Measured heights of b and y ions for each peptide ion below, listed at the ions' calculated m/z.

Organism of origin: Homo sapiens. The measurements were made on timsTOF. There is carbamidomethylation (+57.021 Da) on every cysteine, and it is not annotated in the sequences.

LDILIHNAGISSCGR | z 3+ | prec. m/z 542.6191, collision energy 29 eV
342.20 26 b3
392.17 46 y3
410.24 57 b7^2
455.29 46 b4
479.20 6 y4
529.74 100 y10^2
566.24 39 y5
586.29 78 y11^2
679.32 34 y6
736.34 21 y7
921.42 10 y9

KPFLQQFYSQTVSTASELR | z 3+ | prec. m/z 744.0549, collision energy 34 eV
371.72 84 b6^2
445.25 57 b7^2
504.28 51 y4
575.31 51 y5
614.37 63 b5
634.33 89 b10^2
676.36 22 y6
684.85 83 b11^2
734.39 73 b12^2
744.87 100 y13^2
763.39 28 y7
808.90 78 y14^2
862.46 15 y8
889.49 30 b7
1052.56 28 b8

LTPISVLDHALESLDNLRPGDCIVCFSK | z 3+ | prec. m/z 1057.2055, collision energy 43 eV
312.19 56 b3
541.24 37 y4
543.24 39 y9^2
611.38 53 b6
724.46 66 b7
1166.06 65 y20^2
1182.53 47 y10
1329.65 100 y23^2

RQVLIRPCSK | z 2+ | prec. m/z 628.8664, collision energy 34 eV
384.24 42 b3
394.18 58 y3
491.23 100 y4
497.32 38 b4
647.33 39 y5
766.50 45 b6
1023.59 41 b8
1100.62 28 y9

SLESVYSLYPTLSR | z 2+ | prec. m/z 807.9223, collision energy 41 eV
417.20 80 b4
573.34 73 y5
736.40 54 y6
849.48 63 y7
879.45 56 b8
936.51 24 y8
1042.51 90 b9
1099.58 83 y9
1198.65 100 y10
1285.68 61 y11

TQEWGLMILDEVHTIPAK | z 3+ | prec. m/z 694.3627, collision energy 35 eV
230.11 48 b2
315.20 50 y3
359.16 100 b3
428.29 39 y4
529.33 54 y5
545.24 32 b4
602.26 49 b5
618.35 43 y11^2
666.39 43 y6
683.87 46 y12^2
715.34 30 b6
740.42 43 y13^2
768.93 15 y14^2
846.38 29 b7
894.50 25 y8
926.49 19 y16^2

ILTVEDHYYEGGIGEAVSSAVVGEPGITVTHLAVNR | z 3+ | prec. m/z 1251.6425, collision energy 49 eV
459.27 100 y4
556.33 57 b5
572.35 64 y5
639.37 95 y12^2
703.89 33 y13^2
732.40 55 y14^2
808.42 26 b7
810.46 81 y7
874.41 66 b16^2
909.53 38 y8
923.95 38 b17^2
971.48 60 b8
1010.57 40 y9
1046.50 43 b20^2
1096.03 74 b21^2
1134.55 22 b9
1180.68 37 y11
1263.59 17 b10
1277.73 33 y12
1406.78 36 y13
1463.80 18 y14
1490.72 19 b13

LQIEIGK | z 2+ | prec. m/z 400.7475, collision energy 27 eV
204.13 31 y2
242.15 20 b2
317.22 34 y3
355.23 14 b3
446.26 36 y4
484.28 10 b4
559.34 100 y5
687.40 36 y6

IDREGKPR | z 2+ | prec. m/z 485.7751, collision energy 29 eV
457.29 63 y4
571.28 79 b5
586.33 100 y5
699.38 81 b6
796.43 79 b7

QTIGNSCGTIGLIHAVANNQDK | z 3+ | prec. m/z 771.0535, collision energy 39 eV
343.20 47 b3
390.20 27 y3
400.22 16 b4
498.75 34 y9^2
504.24 14 y4
514.26 24 b5
555.29 16 y10^2
601.29 21 b6
611.83 37 y11^2
618.28 57 y5
640.34 33 y12^2
689.32 59 y6
696.88 51 y13^2
726.87 20 b14^2
747.41 19 y14^2
775.92 38 y15^2
788.39 31 y7
847.44 23 b17^2
855.93 27 y16^2
859.43 36 y8
899.45 100 y17^2
919.39 46 b9
956.47 16 y18^2
984.98 31 y19^2
996.49 33 y9
1041.52 26 y20^2
1083.02 23 b21^2
1092.05 36 y21^2
1109.57 22 y10
1202.58 14 b12
1222.65 14 y11
1279.68 14 y12
1550.83 15 y15

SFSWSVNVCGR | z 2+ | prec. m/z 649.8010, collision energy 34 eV
322.14 69 b3
392.17 23 y3
491.24 22 y4
605.28 57 y5
704.35 63 y6
791.38 32 y7
907.43 42 b8
977.46 100 y8
1064.49 59 y9

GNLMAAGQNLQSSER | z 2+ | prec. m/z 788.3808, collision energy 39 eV
285.16 51 b3
416.20 44 b4
478.23 69 y4
487.23 81 b5
606.28 61 y5
615.29 34 b7
719.37 28 y6
743.35 51 b8
833.41 22 y7
961.47 49 y8
970.48 24 b10
1018.49 100 y9
1089.53 52 y10
1160.57 53 y11
1291.61 67 y12

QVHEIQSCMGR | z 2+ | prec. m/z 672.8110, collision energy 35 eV
363.18 63 y3
494.24 100 b4
523.21 33 y4
607.32 51 b5
610.24 64 y5
738.30 7 y6
851.39 70 y7
980.43 28 y8
1117.49 18 y9